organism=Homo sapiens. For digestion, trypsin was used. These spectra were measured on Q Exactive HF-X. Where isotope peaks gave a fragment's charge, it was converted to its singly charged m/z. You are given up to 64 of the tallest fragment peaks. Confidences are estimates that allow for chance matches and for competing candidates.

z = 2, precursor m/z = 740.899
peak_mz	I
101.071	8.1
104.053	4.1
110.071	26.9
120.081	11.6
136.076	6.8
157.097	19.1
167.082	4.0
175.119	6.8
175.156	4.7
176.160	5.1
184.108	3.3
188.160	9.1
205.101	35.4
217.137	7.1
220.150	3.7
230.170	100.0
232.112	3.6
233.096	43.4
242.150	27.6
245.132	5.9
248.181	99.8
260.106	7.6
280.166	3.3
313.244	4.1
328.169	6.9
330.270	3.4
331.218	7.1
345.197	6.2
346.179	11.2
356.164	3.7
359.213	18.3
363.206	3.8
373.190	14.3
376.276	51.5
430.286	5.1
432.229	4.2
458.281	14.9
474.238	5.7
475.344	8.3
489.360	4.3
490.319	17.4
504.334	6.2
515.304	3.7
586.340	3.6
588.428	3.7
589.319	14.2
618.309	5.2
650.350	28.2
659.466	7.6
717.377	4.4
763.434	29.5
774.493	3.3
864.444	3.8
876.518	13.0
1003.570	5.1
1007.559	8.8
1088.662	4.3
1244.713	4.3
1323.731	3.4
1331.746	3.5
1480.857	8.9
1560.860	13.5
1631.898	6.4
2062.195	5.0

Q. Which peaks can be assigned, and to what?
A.
230.170 whole tag
376.276 y1
233.096 b2
205.101 a2
763.434 y4
650.350 y3
490.319 y2
373.190 MLQ internal
876.518 y5
346.179 b3
1007.559 y6
101.071 Imm-Q
328.169 b3-H2O
474.238 b4
104.053 Imm-M

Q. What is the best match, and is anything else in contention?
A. TMLQMILC[Carbamidomethyl]NK[TMT6plex] 0.99

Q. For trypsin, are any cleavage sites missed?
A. Missed cleavages: none.

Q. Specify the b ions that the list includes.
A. b2, b3 and b4.

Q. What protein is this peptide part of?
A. Annexin A10 (ANXA10, Q9UJ72), residues 193 to 202.